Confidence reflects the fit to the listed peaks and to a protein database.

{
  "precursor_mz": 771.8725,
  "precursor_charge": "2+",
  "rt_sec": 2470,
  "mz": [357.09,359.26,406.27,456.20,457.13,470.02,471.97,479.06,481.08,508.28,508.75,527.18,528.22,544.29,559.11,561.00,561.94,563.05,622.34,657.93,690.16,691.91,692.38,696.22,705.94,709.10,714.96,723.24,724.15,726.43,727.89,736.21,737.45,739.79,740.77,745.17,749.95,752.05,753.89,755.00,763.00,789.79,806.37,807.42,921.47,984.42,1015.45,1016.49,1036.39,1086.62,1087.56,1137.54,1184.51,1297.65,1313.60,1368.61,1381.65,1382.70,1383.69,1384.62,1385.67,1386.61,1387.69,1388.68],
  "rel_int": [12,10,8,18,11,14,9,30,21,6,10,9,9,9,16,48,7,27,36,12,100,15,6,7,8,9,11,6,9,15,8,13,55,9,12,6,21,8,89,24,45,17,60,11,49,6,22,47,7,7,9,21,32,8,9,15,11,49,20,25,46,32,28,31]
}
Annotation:
- 806.37: y7
- 737.45: b4
- 921.47: y8
- 763.00: p-H2O 2+
- 622.34: b3
- 1184.51: b8
- 1137.54: y10
- 1368.61: b10
- 807.42: y7 M+1
- 359.26: y3
- 1297.65: b9
- 406.27: b1
- 1036.39: y9
- 984.42: b6
Ranked matches:
  (+304.21)-TTDDC(+57.02)SAEIAR: firm
Calculated mass: 1541.7316 Da; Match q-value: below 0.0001; Protein: AmfC protein (KY5_3781c, A0A291QAR6); Location: 176-186; Precursor neutral mass: 1541.730 Da; Order not shown by the fragments: C5-S6, A7-E8

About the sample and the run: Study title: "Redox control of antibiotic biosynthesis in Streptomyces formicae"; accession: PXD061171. Taxonomy: Streptomyces formicae. Sample conditions: material: whole-cell biomass; medium: SFM agar; time: 5 days growth. enzyme=trypsin. Instrument: Orbitrap Eclipse, CID. Low-resolution MS/MS; allow 0.5 m/z on fragment masses.